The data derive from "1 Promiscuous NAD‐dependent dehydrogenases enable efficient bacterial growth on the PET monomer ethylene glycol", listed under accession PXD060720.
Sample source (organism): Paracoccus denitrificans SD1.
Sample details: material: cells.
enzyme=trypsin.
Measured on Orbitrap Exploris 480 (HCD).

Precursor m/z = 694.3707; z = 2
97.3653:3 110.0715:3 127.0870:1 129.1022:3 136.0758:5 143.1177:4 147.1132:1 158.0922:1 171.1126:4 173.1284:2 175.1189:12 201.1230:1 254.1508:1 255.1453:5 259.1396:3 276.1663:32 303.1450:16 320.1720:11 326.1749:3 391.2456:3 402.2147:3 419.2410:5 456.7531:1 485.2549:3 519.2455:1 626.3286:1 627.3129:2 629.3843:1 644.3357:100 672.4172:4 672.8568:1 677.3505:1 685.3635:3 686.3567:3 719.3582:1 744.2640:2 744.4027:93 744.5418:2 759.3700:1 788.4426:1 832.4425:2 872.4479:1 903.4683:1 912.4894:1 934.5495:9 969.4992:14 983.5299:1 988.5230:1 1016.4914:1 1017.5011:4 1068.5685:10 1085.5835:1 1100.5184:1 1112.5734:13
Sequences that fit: {"YRVPIDPAAETR": 0.99}
Mods: none; Molecular formula: C61H98N18O19; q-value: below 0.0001; Taxon: Paracoccus denitrificans; Precursor neutral mass: 1386.727 Da
Matched peaks:
y1: 175.1189
y2: 276.1663
y6: 644.3357
y7: 759.3700
y8: 872.4479
y9: 969.4992
y9++: 485.2549
y10: 1068.5685
b2: 320.1720
b3: 419.2410
b6: 744.4027
b8: 912.4894
b8++: 456.7531
b9: 983.5299
b10: 1112.5734
y1-NH3: 158.0922
y2-NH3: 259.1396
y6-H2O: 626.3286
y6-NH3: 627.3129
b2-NH3: 303.1450
b3-NH3: 402.2147
a3: 391.2456
p-H2O++: 685.3635
immonium Y: 136.0758